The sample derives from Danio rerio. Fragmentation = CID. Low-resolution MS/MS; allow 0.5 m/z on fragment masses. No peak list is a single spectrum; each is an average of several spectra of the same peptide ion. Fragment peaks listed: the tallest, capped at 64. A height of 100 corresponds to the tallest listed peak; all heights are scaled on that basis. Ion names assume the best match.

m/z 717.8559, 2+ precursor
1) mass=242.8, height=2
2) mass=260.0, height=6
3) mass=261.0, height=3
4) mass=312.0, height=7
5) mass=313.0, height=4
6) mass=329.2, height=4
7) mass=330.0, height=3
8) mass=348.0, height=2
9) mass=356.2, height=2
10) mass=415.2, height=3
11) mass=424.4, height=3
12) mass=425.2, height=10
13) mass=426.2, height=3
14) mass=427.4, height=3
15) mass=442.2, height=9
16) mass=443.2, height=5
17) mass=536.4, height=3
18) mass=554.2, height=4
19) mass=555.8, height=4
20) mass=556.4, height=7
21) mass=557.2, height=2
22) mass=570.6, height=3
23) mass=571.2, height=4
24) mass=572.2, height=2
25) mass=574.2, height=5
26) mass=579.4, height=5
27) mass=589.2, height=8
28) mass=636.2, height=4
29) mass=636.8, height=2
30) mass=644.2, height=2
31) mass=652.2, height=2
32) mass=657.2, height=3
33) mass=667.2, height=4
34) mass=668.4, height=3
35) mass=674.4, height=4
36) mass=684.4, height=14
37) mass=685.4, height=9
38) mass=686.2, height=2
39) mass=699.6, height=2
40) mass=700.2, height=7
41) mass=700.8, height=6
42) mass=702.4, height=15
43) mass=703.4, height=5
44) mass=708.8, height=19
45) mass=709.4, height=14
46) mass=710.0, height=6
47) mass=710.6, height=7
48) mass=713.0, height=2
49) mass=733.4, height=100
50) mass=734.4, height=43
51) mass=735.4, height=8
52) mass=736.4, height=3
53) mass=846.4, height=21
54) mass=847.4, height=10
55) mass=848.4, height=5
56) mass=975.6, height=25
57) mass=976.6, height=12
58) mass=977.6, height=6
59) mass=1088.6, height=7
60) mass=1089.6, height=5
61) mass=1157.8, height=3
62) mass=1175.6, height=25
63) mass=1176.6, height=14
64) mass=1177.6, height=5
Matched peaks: y7 (733.4), y8 (846.4), y9 (975.6), y10 (1088.6), y11 (1175.6), b5 (589.2), b6 (702.4), b3-H2O (329.2), b4-H2O (442.2), b5-H2O (571.2), b6-H2O (684.4), a6 (674.4), precursor-H2O^2+ (708.8), b6 13C (703.4), y7 13C (734.4), y8 13C (847.4), y9 13C (976.6), y10 13C (1089.6), y11 13C (1176.6)
ID: MQSIELPGGEFAR
Est. probability: 99%
Modifications: none
Molecular formula: C62H99N17O20S
Residues the ladder does not order: M1-Q2, P7-R13